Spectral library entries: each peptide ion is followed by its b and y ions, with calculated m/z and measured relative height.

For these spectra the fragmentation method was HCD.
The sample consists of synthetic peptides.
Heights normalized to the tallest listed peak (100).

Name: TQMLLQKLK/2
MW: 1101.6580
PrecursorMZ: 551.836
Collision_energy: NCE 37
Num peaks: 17
147.113 22 y1+
230.114 100 b2+
260.197 16 y2+
315.221 1 y5++
361.154 20 b3+
371.763 1 y6++
388.292 25 y3+
437.283 2 y7++
474.238 5 b4+
501.312 1 y8++
516.350 17 y4+
587.322 2 b5+
629.434 35 y5+
742.519 30 y6+
873.559 53 y7+
956.560 2 b8+
1001.618 1 y8+

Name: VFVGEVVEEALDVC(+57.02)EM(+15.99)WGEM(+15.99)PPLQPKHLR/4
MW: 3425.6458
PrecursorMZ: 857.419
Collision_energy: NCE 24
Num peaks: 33
175.119 9 y1+
247.144 100 b2+
325.708 8 y5++
346.213 19 b3+
403.234 5 b4+
532.277 24 b5+
535.617 9 y13+++
543.333 37 y9++
616.850 15 y10++
631.345 22 b6+
650.410 8 y5+
680.987 18 y16+++
709.882 58 y12++
714.009 7 y17+++
730.413 20 b7+
802.922 42 y13++
813.725 7 y20+++
859.456 13 b8+
876.440 23 y14++
940.961 22 y15++
965.799 8 y24+++
988.499 19 b9+
1020.976 42 y16++
1027.821 19 y26+++
1059.536 24 b10+
1060.844 31 y27+++
1070.510 20 y17++
1128.024 28 y18++
1172.620 11 b11+
1184.566 12 y19++
1220.084 10 y20++
1284.606 12 y21++
1287.647 10 b12+

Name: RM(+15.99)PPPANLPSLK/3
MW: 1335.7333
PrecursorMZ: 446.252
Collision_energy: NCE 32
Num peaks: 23
147.113 10 y1+
152.576 3 b2++
201.102 3 b3++
222.644 3 y4++
249.628 14 b4++
260.197 10 y2+
298.155 1 b5++
304.144 100 b2+
333.673 1 b6++
347.229 8 y3+
390.695 1 b7++
401.197 8 b3+
420.253 1 y8++
444.282 58 y4+
447.237 1 b8++
498.249 1 b4+
557.366 7 y5+
666.339 12 b6+
671.409 14 y6+
742.446 9 y7+
780.382 18 b7+
839.499 10 y8+
893.466 1 b8+

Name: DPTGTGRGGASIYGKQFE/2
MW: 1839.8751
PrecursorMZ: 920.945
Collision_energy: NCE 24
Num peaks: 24
148.060 1 y1+
213.087 1 b2+
295.129 1 y2+
423.187 4 y3+
472.204 1 b5+
551.282 2 y4+
608.304 5 y5+
685.326 2 b7+
709.855 4 b15++
764.381 1 y15++
771.367 5 y6+
773.884 20 b16++
814.905 3 y16++
847.418 21 b17++
863.431 100 y17++
870.406 2 b10+
884.451 1 y7+
957.438 1 b11+
971.483 2 y8+
1042.520 1 y9+
1070.522 6 b12+
1233.586 4 b13+
1290.607 1 b14+
1418.702 2 b15+

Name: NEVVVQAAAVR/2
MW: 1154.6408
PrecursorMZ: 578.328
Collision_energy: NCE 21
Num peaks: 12
175.119 18 y1+
244.093 61 b2+
343.161 85 b3+
416.262 16 y4+
442.230 39 b4+
487.299 18 y5+
541.298 14 b5+
615.357 39 y6+
714.426 67 y7+
811.431 14 b8+
813.494 100 y8+
912.562 57 y9+